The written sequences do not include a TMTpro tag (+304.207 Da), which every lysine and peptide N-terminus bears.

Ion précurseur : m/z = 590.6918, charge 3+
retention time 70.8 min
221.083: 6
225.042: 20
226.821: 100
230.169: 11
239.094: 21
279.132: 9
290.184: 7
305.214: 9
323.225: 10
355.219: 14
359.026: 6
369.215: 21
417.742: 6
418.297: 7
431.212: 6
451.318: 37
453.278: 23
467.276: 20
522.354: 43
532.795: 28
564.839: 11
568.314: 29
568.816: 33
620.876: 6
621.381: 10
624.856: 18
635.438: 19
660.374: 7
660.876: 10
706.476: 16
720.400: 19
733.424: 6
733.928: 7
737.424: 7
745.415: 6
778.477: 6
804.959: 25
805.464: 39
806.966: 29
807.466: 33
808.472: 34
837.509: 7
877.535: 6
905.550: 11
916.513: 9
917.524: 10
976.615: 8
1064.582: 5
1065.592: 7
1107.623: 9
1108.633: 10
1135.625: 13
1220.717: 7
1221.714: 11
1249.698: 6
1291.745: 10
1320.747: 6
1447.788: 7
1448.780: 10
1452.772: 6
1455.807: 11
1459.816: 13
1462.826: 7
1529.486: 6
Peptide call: RFEPVMALAK, 0.99
Chemical formula: C69[13C]14H138N16[15N]4O19S
Theoretical neutral mass: 1769.0519 Da
Mass error: +0.9 ppm
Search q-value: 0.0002
Protein: Hydroxymethylglutaryl-CoA lyase (mvaB, Q6MHG9)
Taxon: Bdellovibrio bacteriovorus
Observed mass: 1769.054 Da
Fragment annotation: y1 +K = 451.318, y2 +A = 522.354, y3 +L = 635.438, y4 +A = 706.476, y5 +M = 837.509, b3 +RFE = 737.424, b3 2+ = 369.215, b4 2+ +P = 417.742, b5 2+ +V = 467.276, b6 +M = 1064.582, b6 2+ = 532.795, b7 +A = 1135.625, b7 2+ = 568.314, b8 2+ +L = 624.856, b9 2+ +A = 660.374, y9-H2O = 1291.745, b3-NH3 = 720.400, b5-NH3 = 916.513, a7 = 1107.623, tag ion = 305.214, b7 2+ isotope = 568.816, b9 2+ isotope = 660.876, b5-NH3 isotope = 917.524, a7 isotope = 1108.633

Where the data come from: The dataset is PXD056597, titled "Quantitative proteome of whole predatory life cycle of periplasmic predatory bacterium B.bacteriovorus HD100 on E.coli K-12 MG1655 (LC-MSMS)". Source species: Bdellovibrio bacteriovorus HD100. Experimental condition: strain: HD100 and K-12 MG1655; material: cell pellet; genotype: wild type; medium: Ca/HEPES buffer. Protein cleavage by trypsin. The data come from Orbitrap Fusion Lumos.